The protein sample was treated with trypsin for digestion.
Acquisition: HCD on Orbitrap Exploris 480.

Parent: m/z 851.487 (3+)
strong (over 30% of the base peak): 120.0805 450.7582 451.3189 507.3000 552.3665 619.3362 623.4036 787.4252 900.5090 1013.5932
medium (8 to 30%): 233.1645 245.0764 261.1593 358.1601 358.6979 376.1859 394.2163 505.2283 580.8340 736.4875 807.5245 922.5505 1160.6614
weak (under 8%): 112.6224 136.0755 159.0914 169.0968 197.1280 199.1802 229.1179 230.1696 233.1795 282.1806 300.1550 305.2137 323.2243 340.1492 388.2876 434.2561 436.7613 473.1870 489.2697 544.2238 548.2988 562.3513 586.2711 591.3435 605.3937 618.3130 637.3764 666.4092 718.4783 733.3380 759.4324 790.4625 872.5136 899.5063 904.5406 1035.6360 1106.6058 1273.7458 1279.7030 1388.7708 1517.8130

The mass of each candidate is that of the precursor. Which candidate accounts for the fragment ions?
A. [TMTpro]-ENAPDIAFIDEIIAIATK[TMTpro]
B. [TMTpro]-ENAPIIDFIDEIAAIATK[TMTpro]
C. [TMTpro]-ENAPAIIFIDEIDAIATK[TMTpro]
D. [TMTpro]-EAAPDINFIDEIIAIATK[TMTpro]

The answer is C. The number of matched b and y ions is 8 for A, 8 for B, 18 for C and 6 for D.

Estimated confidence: 99%
Identified fragments: {"y1": 451.32, "y2": 552.37, "y3": 623.40, "y4": 736.49, "y5": 807.52, "y6": 922.55, "y7": 1035.64, "y9": 1279.70, "b1": 434.26, "b2": 548.30, "b3": 619.34, "b5": 787.43, "b6": 900.51, "b7": 1013.59, "b8": 1160.66, "b9": 1273.75, "b10": 1388.77, "b11": 1517.81, "y3-H2O": 605.39, "y4-H2O": 718.48, "y6-H2O": 904.54, "a3": 591.34, "a5": 759.43, "a6": 872.51, "int AP": 169.10, "int ID": 229.12, "int IF-CO": 233.16, "int DE": 245.08, "int IF": 261.16, "int PAI": 282.18, "int IDA": 300.16, "int IDE-H2O": 340.15, "int IDE": 358.16, "int FID": 376.19, "int DEID": 473.19, "int IFID": 489.27, "int FIDE": 505.23, "Imm-F": 120.08, "tag ion": 305.21}